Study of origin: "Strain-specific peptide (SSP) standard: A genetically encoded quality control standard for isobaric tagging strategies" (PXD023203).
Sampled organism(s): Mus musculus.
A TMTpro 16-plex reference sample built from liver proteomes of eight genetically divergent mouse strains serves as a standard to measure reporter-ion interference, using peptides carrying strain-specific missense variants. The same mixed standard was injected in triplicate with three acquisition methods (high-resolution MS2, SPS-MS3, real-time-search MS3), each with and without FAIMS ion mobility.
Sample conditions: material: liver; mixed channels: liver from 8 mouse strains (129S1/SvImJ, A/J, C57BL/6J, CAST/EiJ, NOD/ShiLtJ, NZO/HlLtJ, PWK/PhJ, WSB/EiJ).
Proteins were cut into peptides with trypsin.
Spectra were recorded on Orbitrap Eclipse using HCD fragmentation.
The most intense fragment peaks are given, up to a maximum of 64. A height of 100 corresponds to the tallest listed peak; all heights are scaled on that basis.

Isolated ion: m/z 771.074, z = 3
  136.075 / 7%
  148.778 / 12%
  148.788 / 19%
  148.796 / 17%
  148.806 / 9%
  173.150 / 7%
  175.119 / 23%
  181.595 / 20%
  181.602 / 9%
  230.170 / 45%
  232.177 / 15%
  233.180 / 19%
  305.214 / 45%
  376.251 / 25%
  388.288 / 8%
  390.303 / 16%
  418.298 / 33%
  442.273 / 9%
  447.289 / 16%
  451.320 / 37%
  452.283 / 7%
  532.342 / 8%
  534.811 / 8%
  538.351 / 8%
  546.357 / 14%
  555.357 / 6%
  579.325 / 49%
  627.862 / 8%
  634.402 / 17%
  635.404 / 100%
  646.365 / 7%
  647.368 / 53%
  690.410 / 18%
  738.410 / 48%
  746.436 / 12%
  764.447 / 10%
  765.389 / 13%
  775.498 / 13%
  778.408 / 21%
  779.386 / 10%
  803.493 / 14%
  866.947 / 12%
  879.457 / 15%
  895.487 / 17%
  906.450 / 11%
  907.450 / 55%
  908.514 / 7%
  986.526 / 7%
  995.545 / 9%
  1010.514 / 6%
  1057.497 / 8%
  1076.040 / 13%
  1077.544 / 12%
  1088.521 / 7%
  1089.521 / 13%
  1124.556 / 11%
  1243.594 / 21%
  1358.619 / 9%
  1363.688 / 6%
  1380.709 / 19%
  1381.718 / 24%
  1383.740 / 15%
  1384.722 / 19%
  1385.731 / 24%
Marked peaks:
imm Y 136.075
y1 175.119
tag ion 305.214
b4^2+ 534.811
y4 579.325
b6^2+ 627.862
y6 765.389
b10^2+ 866.947
y8 1057.497
y10 1243.594
y11 1358.619
Potential peptides:
1) (tmtpro)-SK(tmtpro)EDSVYEADLQYR (prob. 0.90)
Mods: a TMTpro tag on the N-terminus and a TMTpro tag on K2
Bonds covered: 6 of 13
Protein: Integrin alpha-1 (Itga1, Q3V3R4)
Location: 709-722
Neutral mass: 2310.200 Da